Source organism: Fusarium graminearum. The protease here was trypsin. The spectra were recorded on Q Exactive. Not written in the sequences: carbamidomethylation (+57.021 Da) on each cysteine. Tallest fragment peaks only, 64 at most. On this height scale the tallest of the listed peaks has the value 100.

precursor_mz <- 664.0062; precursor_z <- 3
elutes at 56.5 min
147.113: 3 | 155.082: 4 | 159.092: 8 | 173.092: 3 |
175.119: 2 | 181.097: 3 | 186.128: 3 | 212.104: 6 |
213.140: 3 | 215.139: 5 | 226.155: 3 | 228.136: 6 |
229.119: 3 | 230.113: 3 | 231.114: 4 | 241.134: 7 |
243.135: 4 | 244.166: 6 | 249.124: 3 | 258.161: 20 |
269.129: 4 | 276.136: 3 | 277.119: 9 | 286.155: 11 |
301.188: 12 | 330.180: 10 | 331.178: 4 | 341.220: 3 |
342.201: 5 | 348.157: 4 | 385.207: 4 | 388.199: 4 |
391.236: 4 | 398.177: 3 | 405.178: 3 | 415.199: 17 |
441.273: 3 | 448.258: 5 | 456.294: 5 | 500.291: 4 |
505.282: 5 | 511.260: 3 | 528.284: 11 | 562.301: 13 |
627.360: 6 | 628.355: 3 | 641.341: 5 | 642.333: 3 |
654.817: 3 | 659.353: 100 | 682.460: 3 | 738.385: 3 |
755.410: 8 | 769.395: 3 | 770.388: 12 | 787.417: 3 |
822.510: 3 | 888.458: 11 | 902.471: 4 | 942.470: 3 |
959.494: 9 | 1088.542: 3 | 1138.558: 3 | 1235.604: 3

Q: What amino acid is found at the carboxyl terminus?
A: K, lysine.

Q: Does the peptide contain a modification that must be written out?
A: No modifications to list.

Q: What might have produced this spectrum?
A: WVEIVQFEATQPGGFGPK
Confidence: near certain
Competing matches: nothing close

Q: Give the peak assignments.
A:
659.353	y7
258.161	a2
415.199	b3
562.301	y6
301.188	y3
770.388	y8-NH3
286.155	b2
888.458	y9
528.284	b4
330.180	y7 2+
277.119	int. FE
959.494	y10
755.410	b6
159.092	immonium W
244.166	y2
228.136	int. VQ
627.360	b5
212.104	int. PGG
505.282	y5
342.201	int. VEI
215.139	int. EI-CO
448.258	y4
902.471	b7
155.082	int. PG
243.135	int. EI
348.157	int. FEA
500.291	a4
405.178	int. QFE
1088.542	y11
441.273	int. VEIV
230.113	int. TQ
1235.604	y12
787.417	y8
229.119	int. VE
738.385	b6-NH3
942.470	y10-NH3
173.092	int. AT
341.220	int. IVQ
249.124	int. FE-CO
276.136	int. QF
642.333	y7-NH3
226.155	y2-H2O
147.113	y1